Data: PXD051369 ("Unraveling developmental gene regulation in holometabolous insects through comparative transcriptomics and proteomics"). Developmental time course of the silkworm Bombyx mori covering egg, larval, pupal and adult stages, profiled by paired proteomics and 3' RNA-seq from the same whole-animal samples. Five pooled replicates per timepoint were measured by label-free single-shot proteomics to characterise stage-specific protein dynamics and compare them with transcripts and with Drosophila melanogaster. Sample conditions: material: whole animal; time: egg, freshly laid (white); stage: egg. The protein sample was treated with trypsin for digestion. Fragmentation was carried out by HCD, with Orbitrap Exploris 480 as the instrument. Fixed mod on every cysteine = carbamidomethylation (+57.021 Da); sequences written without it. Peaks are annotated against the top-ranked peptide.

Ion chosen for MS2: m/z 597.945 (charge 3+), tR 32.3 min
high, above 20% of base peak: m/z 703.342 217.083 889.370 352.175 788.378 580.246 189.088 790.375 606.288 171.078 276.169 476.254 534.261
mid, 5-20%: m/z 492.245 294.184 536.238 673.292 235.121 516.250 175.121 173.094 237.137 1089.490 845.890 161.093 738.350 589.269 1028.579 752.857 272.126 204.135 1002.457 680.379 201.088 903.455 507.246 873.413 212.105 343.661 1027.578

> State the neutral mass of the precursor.
Take the m/z, subtract 1.00728, multiply what remains by 3, and you get 1790.813 Da.

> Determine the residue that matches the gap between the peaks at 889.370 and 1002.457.
The peaks are 113.087 apart, matching leucine or isoleucine (L/I) with residue mass 113.084.

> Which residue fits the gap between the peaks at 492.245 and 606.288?
The match is asparagine (N): gap 114.043, residue mass 114.043.

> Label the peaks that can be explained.
y6 703.342, b2 217.083, b8 889.370, y6^2 352.175, y14^2 788.378, a2 189.088, y7 790.375, y5 606.288, y2 276.169, y4 492.245, b10-18^2 536.238, y1 175.121, AT internal 173.094, b10 1089.490, y15^2 845.890, y13^2 752.857, b9 1002.457, y8 903.455, PN internal 212.105, y6-17^2 343.661

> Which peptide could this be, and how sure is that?
TDATDRNDLSPNSETR - firm

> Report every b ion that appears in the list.
b2, b8, b9 and b10.